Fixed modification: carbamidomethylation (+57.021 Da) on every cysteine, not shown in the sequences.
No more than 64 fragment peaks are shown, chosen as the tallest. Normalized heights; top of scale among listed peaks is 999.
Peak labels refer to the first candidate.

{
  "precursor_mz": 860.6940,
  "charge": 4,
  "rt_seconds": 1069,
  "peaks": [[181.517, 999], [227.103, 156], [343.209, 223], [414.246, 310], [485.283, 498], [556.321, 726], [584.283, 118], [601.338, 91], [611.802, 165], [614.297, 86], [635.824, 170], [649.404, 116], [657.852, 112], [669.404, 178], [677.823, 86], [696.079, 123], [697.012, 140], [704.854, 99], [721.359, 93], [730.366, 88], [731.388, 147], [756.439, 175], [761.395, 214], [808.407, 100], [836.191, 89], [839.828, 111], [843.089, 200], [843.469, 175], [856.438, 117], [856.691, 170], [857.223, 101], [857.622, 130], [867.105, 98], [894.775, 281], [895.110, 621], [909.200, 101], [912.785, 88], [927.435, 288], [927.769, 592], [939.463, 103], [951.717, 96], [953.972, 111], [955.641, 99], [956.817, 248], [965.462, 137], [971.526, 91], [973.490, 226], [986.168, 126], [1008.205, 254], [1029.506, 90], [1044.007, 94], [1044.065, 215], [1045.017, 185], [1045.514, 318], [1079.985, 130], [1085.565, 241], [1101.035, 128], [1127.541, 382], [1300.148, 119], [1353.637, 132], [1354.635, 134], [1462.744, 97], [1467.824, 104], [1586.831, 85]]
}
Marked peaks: [(343.209, "y3 +PAR"), (414.246, "y4 +A"), (485.283, "y5 +A"), (556.321, "y6 +A"), (669.404, "y7 +L"), (756.439, "y8 +S"), (843.469, "y9 +S"), (971.526, "y11 +GA"), (635.824, "y14++ +PSD"), (1044.065, "y23++"), (601.338, "b5"), (1127.541, "b11"), (1353.637, "b13 +PE"), (1085.565, "b22++"), (856.438, "p-NH3++++"), (856.691, "p-NH3++++ 13C"), (1354.635, "b13 13C")]
Best match: VKLMEPGEDGAPEPAPAKPAALPSDGASSLAAAPAR
P(correct): 0.90
Modified residues: none
Calculated monoisotopic mass: 3438.7453 Da
Error: +0.5 ppm
Bond coverage: 12 of 35
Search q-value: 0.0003
Source protein: Uncharacterized protein (CHLRE_04g228550v5, A0A2K3DUU5)
Location: 1468-1503
Taxon: Chlamydomonas reinhardtii
Stretches of unproven order: V1-E5, P6-A11, P12-E13, P14-L22, P23-D25, G26-A27, P34-R36

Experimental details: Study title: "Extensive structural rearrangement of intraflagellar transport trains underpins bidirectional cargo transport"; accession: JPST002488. This one is from Chlamydomonas reinhardtii. Sample conditions: strain: CC-4422 (dhc1b-3, mt+); genotype: dhc1b-3 temperature-sensitive dynein-2 heavy chain mutant; material: cilia; treatment: 34 °C for 10 hours, in situ DSSO cross-linking; medium: Tris-acetate-phosphate (TAP); extract: DSSO cross-linked peptides, size exclusion chromatography fraction; fraction: SEC B2. Cleavage enzyme: trypsin. The instrument was Orbitrap Eclipse.